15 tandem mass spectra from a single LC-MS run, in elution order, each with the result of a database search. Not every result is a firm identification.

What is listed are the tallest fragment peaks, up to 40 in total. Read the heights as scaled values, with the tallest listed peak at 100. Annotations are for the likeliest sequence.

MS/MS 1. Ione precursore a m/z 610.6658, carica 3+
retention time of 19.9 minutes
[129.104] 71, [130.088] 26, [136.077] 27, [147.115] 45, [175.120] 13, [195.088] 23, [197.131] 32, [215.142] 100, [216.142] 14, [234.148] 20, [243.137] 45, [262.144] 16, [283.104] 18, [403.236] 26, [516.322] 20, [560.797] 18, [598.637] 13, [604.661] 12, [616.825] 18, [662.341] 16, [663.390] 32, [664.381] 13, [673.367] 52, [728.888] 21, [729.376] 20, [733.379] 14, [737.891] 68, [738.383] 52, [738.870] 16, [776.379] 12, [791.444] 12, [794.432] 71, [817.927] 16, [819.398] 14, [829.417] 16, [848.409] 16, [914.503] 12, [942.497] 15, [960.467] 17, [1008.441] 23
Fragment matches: [(129.104, "y1-H2O"), (130.088, "y1-NH3"), (147.115, "y1"), (215.142, "a2"), (234.148, "y2"), (243.137, "b2"), (403.236, "y7 2+"), (729.376, "y12 2+"), (738.383, "b6-NH3")]
Suggested sequence: LEKQQQMHIVDMLSK at M+2, probability 80%; alternatively something else, probability 20%

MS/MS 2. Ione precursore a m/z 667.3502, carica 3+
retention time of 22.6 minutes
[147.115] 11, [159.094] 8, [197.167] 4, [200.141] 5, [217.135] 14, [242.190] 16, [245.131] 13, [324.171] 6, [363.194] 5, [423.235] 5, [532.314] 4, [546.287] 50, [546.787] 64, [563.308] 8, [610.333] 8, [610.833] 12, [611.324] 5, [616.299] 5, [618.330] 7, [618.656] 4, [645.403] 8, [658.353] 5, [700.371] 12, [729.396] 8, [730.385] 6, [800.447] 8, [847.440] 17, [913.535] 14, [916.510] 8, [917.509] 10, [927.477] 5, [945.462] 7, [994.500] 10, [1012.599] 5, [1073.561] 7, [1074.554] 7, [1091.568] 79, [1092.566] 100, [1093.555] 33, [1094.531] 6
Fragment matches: [(147.115, "y1"), (200.141, "y2-H2O"), (217.135, "a2"), (245.131, "b2"), (532.314, "y5"), (645.403, "y6")]
Suggested sequence: FPVNHGASSEDTLLKDAAK, probability 60%; alternatively something else, probability 40%

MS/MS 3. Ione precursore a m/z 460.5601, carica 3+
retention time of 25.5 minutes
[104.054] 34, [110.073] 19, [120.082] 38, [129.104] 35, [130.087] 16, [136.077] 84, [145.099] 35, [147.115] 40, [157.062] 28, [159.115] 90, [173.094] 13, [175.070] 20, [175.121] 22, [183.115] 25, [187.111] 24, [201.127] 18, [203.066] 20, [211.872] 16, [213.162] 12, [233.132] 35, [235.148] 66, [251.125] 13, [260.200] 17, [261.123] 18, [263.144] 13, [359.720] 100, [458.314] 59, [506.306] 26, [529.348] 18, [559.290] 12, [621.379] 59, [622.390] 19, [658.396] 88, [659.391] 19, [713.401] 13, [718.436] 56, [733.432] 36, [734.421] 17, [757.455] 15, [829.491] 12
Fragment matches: [(104.054, "immonium M"), (110.073, "immonium H"), (120.082, "immonium F"), (129.104, "y1-H2O"), (130.087, "y1-NH3"), (147.115, "y1"), (201.127, "a2"), (713.401, "y6")]
Suggested sequence: EVMFC[Carbamidomethyl]TLNTHK, probability 40%; alternatively something else, probability 60%

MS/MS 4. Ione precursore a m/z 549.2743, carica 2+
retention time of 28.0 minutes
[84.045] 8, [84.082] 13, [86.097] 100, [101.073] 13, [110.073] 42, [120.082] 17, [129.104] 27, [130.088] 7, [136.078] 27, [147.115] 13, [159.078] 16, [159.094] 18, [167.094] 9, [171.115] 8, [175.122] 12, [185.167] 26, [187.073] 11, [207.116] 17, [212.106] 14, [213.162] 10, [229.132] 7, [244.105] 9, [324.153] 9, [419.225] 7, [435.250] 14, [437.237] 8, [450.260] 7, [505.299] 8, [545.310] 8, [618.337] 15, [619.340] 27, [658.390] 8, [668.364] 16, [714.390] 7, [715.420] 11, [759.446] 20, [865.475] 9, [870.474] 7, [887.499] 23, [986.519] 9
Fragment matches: [(84.082, "immonium K-NH3"), (129.104, "y1-H2O"), (130.088, "y1-NH3"), (136.078, "immonium Y"), (147.115, "y1"), (159.078, "a2"), (159.094, "immonium W"), (187.073, "b2"), (505.299, "y5"), (668.364, "y6")]
Suggested sequence: DAGWYTVSAK, probability 85%; alternatively something else, probability 15%
Share of listed intensity explained: 25%
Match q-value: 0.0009
Peptide ends: one end was not made by the enzyme

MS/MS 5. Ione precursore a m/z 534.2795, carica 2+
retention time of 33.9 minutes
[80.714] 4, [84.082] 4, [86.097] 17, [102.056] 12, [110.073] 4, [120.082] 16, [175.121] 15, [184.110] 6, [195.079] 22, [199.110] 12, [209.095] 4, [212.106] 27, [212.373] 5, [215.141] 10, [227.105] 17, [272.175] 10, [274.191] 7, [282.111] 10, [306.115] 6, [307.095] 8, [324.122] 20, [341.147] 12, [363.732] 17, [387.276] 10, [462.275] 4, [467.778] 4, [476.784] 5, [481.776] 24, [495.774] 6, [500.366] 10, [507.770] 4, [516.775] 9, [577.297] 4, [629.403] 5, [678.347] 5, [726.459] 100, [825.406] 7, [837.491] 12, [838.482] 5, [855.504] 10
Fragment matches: [(86.097, "immonium L/I"), (102.056, "a1"), (120.082, "immonium F"), (175.121, "y1"), (215.141, "a2"), (462.275, "y4"), (577.297, "y5"), (678.347, "y6"), (825.406, "y7")]
Suggested sequence: EIFTDLSSR, probability 90%
Share of listed intensity explained: 19%
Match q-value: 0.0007
Peptide ends: one end was not made by the enzyme

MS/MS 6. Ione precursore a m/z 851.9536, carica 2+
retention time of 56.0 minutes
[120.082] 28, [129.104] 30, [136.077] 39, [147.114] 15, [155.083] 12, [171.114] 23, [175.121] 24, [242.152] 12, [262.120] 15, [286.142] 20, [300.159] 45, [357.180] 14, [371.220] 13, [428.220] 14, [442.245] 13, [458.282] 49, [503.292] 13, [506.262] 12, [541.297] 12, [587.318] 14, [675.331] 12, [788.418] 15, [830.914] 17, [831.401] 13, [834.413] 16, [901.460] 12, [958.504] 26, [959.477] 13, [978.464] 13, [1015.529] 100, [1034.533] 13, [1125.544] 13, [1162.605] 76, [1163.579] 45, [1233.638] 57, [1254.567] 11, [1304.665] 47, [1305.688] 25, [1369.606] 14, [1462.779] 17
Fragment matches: [(120.082, "immonium F"), (171.114, "b2"), (175.121, "y1"), (242.152, "VAA internal"), (262.120, "FGG internal"), (286.142, "GEV internal"), (300.159, "b3"), (357.180, "NIE internal"), (442.245, "y8-H2O 2+"), (458.282, "y4"), (541.297, "b6"), (587.318, "y5"), (958.504, "y9"), (1015.529, "y10"), (1162.605, "y11"), (1233.638, "y12"), (1304.665, "y13")]
Suggested sequence: LGEVAAFGGSNIEPSVR, probability 99%
Share of listed intensity explained: 59%
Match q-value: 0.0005
Peptide ends: one end was not made by the enzyme

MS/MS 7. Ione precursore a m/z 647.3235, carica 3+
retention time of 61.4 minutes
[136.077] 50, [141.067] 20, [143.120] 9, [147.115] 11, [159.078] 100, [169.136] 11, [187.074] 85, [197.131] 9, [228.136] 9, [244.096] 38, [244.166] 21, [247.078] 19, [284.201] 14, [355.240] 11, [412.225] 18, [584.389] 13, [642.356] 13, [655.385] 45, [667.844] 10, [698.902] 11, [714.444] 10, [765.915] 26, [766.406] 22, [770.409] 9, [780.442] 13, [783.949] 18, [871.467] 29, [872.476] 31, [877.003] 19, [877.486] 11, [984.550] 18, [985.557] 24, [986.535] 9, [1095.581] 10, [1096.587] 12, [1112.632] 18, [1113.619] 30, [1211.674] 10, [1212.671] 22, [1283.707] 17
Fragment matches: [(136.077, "immonium Y"), (147.115, "y1"), (244.166, "y4 2+"), (247.078, "b2"), (584.389, "y5"), (667.844, "y11 2+"), (765.915, "y13 2+")]
Suggested sequence: MDYPVEDAFC[Carbamidomethyl]KPQLVK, probability 75%; alternatively something else, probability 25%

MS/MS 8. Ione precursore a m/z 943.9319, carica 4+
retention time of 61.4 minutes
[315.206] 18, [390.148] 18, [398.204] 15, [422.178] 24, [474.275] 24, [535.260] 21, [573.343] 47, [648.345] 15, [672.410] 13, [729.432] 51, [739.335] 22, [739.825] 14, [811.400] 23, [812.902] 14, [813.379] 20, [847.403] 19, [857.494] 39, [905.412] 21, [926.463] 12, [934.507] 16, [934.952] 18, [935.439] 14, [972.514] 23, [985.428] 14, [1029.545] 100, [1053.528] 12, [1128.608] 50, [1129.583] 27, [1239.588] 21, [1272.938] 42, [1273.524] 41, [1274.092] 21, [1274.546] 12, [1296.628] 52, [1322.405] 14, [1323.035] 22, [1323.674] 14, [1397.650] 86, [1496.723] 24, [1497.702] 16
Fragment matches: [(474.275, "y4"), (573.343, "y5"), (672.410, "y6"), (729.432, "y7"), (739.335, "b13 2+"), (847.403, "b7"), (857.494, "y9"), (905.412, "b16 2+"), (972.514, "y10"), (985.428, "b17 2+"), (1029.545, "y11"), (1128.608, "y12")]
Suggested sequence: LVHDMNHPPSGEYFGQC[Carbamidomethyl]GGC[Carbamidomethyl]GEDVVGDGAGVVALDR at M+1, probability 75%; alternatively something else, probability 25%

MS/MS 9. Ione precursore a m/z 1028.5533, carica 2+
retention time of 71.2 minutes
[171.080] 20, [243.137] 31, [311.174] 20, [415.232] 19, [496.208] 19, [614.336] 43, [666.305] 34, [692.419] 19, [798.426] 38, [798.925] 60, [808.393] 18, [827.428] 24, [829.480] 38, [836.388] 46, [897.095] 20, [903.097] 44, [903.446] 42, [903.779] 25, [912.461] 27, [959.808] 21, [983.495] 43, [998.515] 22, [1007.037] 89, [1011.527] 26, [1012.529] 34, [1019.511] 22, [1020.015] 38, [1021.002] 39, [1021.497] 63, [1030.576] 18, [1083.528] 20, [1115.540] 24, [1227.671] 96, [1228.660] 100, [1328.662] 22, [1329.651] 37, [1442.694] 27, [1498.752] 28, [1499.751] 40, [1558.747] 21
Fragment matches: none
Suggested sequence: no confident match

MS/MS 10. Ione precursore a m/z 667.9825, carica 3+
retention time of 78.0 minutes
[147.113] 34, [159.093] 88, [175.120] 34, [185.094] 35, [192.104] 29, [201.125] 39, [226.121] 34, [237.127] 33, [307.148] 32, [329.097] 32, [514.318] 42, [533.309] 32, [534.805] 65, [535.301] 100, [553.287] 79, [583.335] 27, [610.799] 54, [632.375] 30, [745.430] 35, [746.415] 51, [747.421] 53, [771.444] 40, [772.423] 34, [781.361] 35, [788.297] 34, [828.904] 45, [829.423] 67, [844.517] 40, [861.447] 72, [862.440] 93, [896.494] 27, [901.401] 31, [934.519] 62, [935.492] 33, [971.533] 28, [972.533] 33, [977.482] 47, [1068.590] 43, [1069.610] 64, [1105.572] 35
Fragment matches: [(147.113, "y1"), (159.093, "immonium W"), (329.097, "b3-NH3"), (828.904, "y13 2+")]
Suggested sequence: QGC[Carbamidomethyl]PESLHELMNLC[Carbamidomethyl]WK, probability 35%; alternatively something else, probability 65%

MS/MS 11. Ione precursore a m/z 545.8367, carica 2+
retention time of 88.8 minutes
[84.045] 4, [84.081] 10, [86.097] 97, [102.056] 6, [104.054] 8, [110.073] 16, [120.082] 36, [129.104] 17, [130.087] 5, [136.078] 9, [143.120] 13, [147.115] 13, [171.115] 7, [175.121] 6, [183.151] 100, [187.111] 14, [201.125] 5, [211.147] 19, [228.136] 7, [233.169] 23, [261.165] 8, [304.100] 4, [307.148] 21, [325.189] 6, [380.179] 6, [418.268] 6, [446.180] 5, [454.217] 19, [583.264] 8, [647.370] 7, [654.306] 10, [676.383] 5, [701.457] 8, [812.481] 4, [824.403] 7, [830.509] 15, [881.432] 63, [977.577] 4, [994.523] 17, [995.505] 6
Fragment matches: [(84.045, "immonium E-H2O"), (84.081, "immonium K-NH3"), (86.097, "immonium L/I"), (102.056, "immonium E"), (120.082, "immonium F"), (129.104, "y1-H2O"), (130.087, "y1-NH3"), (147.115, "y1"), (233.169, "a2"), (261.165, "b2"), (418.268, "y4"), (701.457, "y7"), (812.481, "y8-H2O"), (830.509, "y8"), (977.577, "y9")]
Suggested sequence: LFEALVGTLK, probability 90%
Share of listed intensity explained: 40%
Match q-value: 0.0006
Peptide ends: one end was not made by the enzyme

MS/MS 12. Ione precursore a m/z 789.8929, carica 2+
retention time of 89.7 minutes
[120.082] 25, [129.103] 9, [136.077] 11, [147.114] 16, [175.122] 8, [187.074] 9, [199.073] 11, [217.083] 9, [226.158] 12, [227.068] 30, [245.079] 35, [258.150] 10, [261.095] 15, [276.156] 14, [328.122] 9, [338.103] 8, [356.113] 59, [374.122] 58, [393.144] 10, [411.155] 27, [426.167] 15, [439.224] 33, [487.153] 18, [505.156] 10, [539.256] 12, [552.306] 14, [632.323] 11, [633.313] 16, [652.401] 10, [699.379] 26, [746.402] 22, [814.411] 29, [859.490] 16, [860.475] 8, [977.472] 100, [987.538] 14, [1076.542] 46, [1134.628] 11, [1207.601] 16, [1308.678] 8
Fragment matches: [(120.082, "immonium F"), (175.122, "y1"), (187.074, "b2"), (632.323, "y10 2+"), (633.313, "y5"), (746.402, "y6"), (859.490, "y7"), (987.538, "y8"), (1134.628, "y9")]
Suggested sequence: ADEEFQILANSWR, probability 99%
Share of listed intensity explained: 16%
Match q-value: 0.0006
Peptide ends: one end was not made by the enzyme

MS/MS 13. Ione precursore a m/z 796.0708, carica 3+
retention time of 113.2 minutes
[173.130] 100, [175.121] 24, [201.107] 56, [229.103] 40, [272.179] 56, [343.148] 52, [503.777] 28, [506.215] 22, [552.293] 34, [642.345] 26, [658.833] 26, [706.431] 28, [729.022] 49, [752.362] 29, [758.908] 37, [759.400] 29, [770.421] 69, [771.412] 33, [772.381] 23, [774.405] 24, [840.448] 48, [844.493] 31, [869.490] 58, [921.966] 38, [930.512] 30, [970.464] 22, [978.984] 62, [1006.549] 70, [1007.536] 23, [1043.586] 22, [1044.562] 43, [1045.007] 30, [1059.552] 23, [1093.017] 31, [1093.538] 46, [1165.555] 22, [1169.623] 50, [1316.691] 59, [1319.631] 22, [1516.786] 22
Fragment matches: [(173.130, "a2"), (175.121, "y1"), (201.107, "PM-CO internal"), (229.103, "PM internal"), (272.179, "y2"), (503.777, "y8 2+"), (642.345, "y5"), (658.833, "y10 2+"), (758.908, "y12 2+"), (770.421, "y6"), (840.448, "y13 2+"), (869.490, "y7"), (921.966, "y14 2+"), (970.464, "y15-H2O 2+"), (1006.549, "y8"), (1045.007, "y16 2+"), (1093.538, "y17 2+"), (1169.623, "y9"), (1316.691, "y10"), (1516.786, "y12")]
Suggested sequence: SLPMN[Deamidated]YYTVFYHVQEQLPR, probability 45%; alternatively SLPMNYYTVFYHVQEQLPR at M+1, probability 40%; alternatively something else, probability 15%
The extra dalton could be deamidation or an isotope peak.

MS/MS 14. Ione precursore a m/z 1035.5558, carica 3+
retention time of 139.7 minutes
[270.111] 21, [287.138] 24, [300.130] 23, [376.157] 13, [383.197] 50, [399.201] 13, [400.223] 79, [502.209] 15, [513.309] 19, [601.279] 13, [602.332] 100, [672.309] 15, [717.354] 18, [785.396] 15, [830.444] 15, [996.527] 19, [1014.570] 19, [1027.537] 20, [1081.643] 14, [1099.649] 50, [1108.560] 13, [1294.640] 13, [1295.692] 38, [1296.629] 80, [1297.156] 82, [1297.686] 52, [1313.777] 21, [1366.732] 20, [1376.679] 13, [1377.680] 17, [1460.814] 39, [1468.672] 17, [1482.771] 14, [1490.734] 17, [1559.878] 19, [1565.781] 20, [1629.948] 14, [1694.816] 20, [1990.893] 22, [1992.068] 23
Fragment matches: [(270.111, "b2-NH3"), (287.138, "b2"), (383.197, "b3-NH3"), (400.223, "b3"), (513.309, "b4"), (602.332, "y6"), (717.354, "y7"), (830.444, "y8"), (996.527, "y20 2+"), (1295.692, "y13"), (1297.686, "b12"), (1366.732, "y14"), (1565.781, "y16"), (1694.816, "y17"), (1992.068, "y20")]
Suggested sequence: K[Carbamyl]DLLPSDMAVALLEAQAGTGHIIDPATSAR, probability 35%; alternatively something else, probability 65%

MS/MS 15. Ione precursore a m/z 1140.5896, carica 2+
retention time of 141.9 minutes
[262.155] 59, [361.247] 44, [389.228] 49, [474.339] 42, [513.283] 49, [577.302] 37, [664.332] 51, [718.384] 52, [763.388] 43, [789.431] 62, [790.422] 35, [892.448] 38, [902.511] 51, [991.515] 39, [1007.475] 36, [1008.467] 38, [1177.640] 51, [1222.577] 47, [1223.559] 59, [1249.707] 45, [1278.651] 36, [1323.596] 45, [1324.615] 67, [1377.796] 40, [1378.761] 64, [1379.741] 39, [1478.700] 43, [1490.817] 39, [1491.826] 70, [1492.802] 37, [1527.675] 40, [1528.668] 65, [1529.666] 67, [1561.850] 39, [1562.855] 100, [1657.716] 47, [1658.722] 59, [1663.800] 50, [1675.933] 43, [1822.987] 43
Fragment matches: [(577.302, "y6"), (664.332, "y7"), (892.448, "y9"), (991.515, "y10"), (1278.651, "y12"), (1478.700, "y14"), (1663.800, "y16")]
Suggested sequence: GIFWLNAAETWVDISSNTAGK, probability 85%; alternatively something else, probability 15%
Share of listed intensity explained: 15%
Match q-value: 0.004
Peptide ends: one end was not made by the enzyme

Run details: Sample: Homo sapiens. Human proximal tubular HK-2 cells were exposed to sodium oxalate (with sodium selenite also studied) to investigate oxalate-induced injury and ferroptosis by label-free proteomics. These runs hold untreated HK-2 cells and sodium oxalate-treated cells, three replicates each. Recorded for this sample: strain: HK-2; material: cells. Digested with trypsin. The measurements used Q Exactive as the mass spectrometer and HCD for fragmentation.